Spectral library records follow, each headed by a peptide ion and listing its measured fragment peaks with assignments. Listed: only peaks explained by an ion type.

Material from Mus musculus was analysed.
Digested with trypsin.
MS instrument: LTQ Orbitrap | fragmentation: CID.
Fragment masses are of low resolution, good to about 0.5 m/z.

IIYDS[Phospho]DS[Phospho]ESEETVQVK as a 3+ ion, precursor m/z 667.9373
199.1 | 7% a2;
227.1 | 16% b2;
357.1 | 11% y3-NH3;
374.2 | 18% y3;
460.4 | 9% y8²⁺;
473.2 | 28% y4;
574.3 | 42% y5;
635.2 | 80% p-H3PO4³⁺;
641.2 | 38% b10-H2O²⁺;
650.0 | 31% b10²⁺;
703.3 | 26% y6;
714.7 | 32% b11²⁺;
749.3 | 6% y12²⁺;
756.2 | 20% b12-H2O²⁺;
765.4 | 68% b12²⁺;
805.8 | 69% b13-H2O²⁺;
814.6 | 18% b13²⁺;
815.3 | 12% y7-NH3;
839.4 | 22% y14-H3PO4²⁺;
870.2 | 27% b14-H2O²⁺ or b14-NH3²⁺;
879.2 | 100% b14²⁺ or b15-H3PO4²⁺;
919.4 | 40% y8;
928.2 | 98% b15²⁺;
1170.2 | 12% b9;
1299.3 | 9% b10
ID confidence: 0.85
Alternative assignments: IIY[Phospho]DS[Phospho]DSESEETVQVK - 0.10

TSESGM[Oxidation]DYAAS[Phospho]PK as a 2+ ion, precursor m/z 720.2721
244.3 | 6% y2;
405.2 | 6% b4;
411.1 | 17% y3;
482.1 | 18% y4;
553.3 | 19% y5;
626.5 | 18% y11²⁺;
669.6 | 8% y12²⁺;
671.1 | 100% p-H3PO4²⁺;
711.4 | 24% p-H2O²⁺;
831.4 | 8% y7;
978.2 | 14% y8;
1011.4 | 8% b10-H2O;
1024.3 | 7% y10-H3PO4;
1029.4 | 14% b10;
1035.4 | 21% y9;
1036.3 | 7% y9+i;
1122.3 | 38% y10
ID confidence: 0.99